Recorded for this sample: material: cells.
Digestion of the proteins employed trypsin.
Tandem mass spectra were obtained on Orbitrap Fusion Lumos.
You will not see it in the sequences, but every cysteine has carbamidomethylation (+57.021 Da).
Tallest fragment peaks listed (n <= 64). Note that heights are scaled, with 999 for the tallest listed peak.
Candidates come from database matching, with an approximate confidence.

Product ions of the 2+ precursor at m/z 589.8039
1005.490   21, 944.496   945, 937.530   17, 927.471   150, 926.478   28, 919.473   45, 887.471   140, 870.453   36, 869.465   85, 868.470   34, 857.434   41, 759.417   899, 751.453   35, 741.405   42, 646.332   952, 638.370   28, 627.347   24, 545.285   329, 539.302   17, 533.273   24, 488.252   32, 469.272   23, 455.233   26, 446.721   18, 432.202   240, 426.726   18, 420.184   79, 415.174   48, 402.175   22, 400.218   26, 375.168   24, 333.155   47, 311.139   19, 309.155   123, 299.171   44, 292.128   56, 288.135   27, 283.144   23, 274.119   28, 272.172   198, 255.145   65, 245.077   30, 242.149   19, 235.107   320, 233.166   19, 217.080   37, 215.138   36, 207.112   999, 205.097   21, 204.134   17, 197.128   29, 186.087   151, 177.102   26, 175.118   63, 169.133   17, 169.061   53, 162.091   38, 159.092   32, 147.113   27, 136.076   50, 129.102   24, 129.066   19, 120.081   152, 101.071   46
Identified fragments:
m/z 175.118: y(1)
m/z 272.172: y(2)
m/z 432.202: y(3)
m/z 545.285: y(4)
m/z 646.332: y(5)
m/z 759.417: y(6)
m/z 887.471: y(7)
m/z 944.496: y(8)
m/z 235.107: b(2)
m/z 292.128: b(3)
m/z 420.184: b(4)
m/z 533.273: b(5)
m/z 255.145: y(2)-NH3
m/z 415.174: y(3)-NH3
m/z 741.405: y(6)-H2O
m/z 869.465: y(7)-H2O
m/z 870.453: y(7)-NH3
m/z 926.478: y(8)-H2O
m/z 927.471: y(8)-NH3
m/z 274.119: b(3)-H2O
m/z 402.175: b(4)-H2O
m/z 207.112: a(2)
m/z 177.102: internal FG-CO
m/z 186.087: internal GQ
m/z 197.128: internal LT-H2O
m/z 205.097: internal FG
m/z 215.138: internal LT
m/z 242.149: internal QL
m/z 299.171: internal GQL
m/z 333.155: internal FGQ
m/z 375.168: internal TLC
m/z 400.218: internal GQLT
m/z 488.252: internal LTLC
m/z 101.071: Q immonium
m/z 120.081: F immonium
Peptide: SFGQLTLCPR
Confidence: 0.99
Other possibilities: none close
Modifications: only the fixed ones | Calculated monoisotopic mass: 1177.5914 Da | Intensity explained: 88% | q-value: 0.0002 | Neutral mass: 1177.593 Da | Order not shown by the fragments: S1-F2